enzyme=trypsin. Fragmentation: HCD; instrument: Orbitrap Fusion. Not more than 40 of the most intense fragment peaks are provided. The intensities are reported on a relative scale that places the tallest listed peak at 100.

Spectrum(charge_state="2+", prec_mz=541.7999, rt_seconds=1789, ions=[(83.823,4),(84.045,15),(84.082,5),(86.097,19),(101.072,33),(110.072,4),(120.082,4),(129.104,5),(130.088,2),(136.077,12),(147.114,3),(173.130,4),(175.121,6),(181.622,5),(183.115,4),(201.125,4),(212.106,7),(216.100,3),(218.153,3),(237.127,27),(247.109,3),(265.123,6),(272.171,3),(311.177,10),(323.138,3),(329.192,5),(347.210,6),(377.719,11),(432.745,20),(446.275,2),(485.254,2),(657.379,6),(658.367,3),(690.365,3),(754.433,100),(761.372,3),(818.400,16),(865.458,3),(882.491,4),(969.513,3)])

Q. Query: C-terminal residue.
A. Arginine, R.

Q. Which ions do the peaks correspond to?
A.
y1 175.121
y3 347.210
y4 446.275
y5²⁺ 272.171
y6 657.379
y6²⁺ 329.192
y7 754.433
y7²⁺ 377.719
y8 882.491
y9 969.513
b2 201.125
y8-NH3 865.458
y8-H2O²⁺ 432.745
b2-H2O 183.115
b3-H2O 311.177
a2 173.130
int. PN 212.106
int. SQ 216.100
Imm-Q-NH3 84.045
Imm-L/I 86.097
Imm-Q 101.072

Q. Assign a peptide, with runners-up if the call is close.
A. LSQPNPVTAR, probability 99%

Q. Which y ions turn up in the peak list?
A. y1, y3, y4, y5, y6, y7, y8 and y9.

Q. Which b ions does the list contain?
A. b2.

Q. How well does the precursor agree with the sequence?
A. The theoretical value, m/z 541.8013, yields a relative error of -2.5 ppm.

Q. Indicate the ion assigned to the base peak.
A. The m/z 754.433 peak is y7, meaning the last 7 residues (PNPVTAR), charge 1+.